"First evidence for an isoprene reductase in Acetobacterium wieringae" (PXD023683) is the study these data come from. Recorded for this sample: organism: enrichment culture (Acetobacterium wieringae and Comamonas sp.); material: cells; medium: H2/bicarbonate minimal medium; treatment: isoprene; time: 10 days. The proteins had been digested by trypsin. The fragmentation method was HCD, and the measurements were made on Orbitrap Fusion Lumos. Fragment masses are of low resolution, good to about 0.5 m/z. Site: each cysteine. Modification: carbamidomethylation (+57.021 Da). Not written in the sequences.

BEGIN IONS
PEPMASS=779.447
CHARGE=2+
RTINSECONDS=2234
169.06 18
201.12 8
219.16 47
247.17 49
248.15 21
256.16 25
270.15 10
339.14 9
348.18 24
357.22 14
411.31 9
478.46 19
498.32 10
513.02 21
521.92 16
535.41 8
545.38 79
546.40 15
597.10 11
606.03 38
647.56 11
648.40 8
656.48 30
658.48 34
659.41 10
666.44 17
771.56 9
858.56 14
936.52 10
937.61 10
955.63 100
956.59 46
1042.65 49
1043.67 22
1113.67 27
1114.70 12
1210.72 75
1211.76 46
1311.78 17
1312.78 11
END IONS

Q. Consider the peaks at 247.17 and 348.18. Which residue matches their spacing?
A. The interval measures 101.01 and matches threonine (T), residue mass 101.05.

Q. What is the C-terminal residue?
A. Lysine, symbol K.

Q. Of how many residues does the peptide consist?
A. 15 amino acid residues.

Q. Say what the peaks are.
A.
955.63,y9
545.38,y5
1210.72,y12
1042.65,y10
247.17,b2
219.16,a2
956.59,y9 13C
1211.76,y12 13C
606.03,y12 2+
658.48,y6
656.48,y13 2+
1113.67,y11
348.18,b3
1043.67,y10 13C
248.15,y2
513.02,y10-H2O 2+
478.46,y9 2+
1311.78,y13
521.92,y10 2+
546.40,y5 13C
858.56,y8
1114.70,y11 13C
647.56,y13-H2O 2+
1312.78,y13 13C
597.10,y12-H2O 2+
659.41,y6 13C
498.32,b5-H2O
771.56,y7

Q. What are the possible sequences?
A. FVTPASPSILPSITK
Certainty: very high